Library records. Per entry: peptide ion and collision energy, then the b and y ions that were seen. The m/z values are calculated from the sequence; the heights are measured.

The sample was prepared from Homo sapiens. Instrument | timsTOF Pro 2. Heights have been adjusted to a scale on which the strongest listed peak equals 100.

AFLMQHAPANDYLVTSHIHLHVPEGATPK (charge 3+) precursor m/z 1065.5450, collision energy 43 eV
473.272	69	y5
598.779	100	b11^2+
699.367	21	y7
728.355	63	b6
799.392	71	b7
1074.028	95	b19^2+
1198.621	72	y22^2+
1302.670	67	y24^2+

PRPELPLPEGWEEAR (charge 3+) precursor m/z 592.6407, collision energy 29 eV
375.199	72	y3
487.222	57	y8^2+
515.290	100	b9^2+
543.801	40	b10^2+
593.341	32	b5
690.321	50	y5
690.393	39	b6
747.342	90	y6
803.477	55	b7
876.385	96	y7
973.437	74	y8
1029.573	68	b9

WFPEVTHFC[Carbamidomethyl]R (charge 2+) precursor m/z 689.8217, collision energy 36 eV
334.155	66	b2
482.218	48	y3
560.250	36	b4
619.277	52	y4
720.325	100	y5
819.393	49	y6
948.436	74	y7
1045.488	60	y8

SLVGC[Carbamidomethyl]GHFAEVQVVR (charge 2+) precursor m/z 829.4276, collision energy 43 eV
201.123	100	b2
600.383	48	y5
711.324	58	b7
729.425	34	y6
800.462	11	y7
929.430	45	b9
947.531	37	y8
1084.590	21	y9
1141.611	50	y10
1285.599	16	b12
1301.642	13	y11

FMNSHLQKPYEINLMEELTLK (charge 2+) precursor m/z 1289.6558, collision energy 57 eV
361.245	100	y3
474.329	68	y4
730.334	59	b6
732.414	79	y6
858.393	60	b7
986.488	58	b8
1375.646	73	b11
1488.730	62	b12

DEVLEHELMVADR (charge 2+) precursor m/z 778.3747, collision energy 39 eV
245.077	95	b2
344.145	51	b3
457.229	75	b4
591.292	47	y5
704.376	46	y6
833.419	34	y7
970.477	89	y8
1099.520	22	y9
1212.604	100	y10